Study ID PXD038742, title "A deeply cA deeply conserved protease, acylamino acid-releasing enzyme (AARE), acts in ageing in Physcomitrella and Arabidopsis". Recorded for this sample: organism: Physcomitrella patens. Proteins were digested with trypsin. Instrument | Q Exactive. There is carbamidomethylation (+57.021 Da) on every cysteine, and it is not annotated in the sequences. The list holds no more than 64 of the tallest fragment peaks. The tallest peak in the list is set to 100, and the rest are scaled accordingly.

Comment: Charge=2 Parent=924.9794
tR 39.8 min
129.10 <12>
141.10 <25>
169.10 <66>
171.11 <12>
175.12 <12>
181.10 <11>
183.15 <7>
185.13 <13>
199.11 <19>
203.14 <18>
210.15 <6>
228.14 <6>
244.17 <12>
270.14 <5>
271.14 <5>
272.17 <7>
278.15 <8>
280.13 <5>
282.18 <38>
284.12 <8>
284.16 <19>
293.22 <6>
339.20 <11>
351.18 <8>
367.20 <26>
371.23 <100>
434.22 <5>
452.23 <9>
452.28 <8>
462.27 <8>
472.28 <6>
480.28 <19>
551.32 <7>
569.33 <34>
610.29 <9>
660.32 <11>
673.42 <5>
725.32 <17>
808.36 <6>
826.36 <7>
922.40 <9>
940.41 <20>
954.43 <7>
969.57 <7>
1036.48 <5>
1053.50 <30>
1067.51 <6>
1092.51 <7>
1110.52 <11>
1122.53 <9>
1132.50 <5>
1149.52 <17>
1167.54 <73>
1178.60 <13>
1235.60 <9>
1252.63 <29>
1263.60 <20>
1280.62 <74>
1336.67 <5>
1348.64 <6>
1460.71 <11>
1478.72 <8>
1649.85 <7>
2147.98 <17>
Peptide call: VNHTSADTNLGGIPTPALA
Posterior probability: 99%
PTMs: none
Chemical formula: C79H129N23O28
Share of listed intensity explained: 74%
Bonds covered: 13 of 18
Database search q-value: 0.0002
Protein: Large ribosomal subunit protein bL21m (LOC112280151, A0A2K1KTH5)
Protein positions: 273-291
Residues whose order the peaks leave open: V1-H3, S5-A6, P16-A17, L18-A19
Identified fragments: y2 +LA = 203.14, y4 +PA = 371.23, y5 +T = 472.28, y6 +P = 569.33, b3 +VNH = 351.18, b4 +T = 452.23, b6 +SA = 610.29, b7 +D = 725.32, b8 +T = 826.36, b9 +N = 940.41, b10 +L = 1053.50, b11 +G = 1110.52, b12 +G = 1167.54, b13 +I = 1280.62, b15 +PT = 1478.72, y2-H2O = 185.13, y6-H2O = 551.32, b8-H2O = 808.36, b9-H2O = 922.40, b10-NH3 = 1036.48, b11-H2O = 1092.51, b13-NH3 = 1263.60, b15-H2O = 1460.71, a13 = 1252.63, int. PA-CO = 141.10, int. PA = 169.10, int. LG = 171.11, int. PT-H2O = 181.10, int. PT = 199.11, int. NL = 228.14, int. TPA = 270.14, int. PAL = 282.18, int. PTPA = 367.20, int. PTPAL = 480.28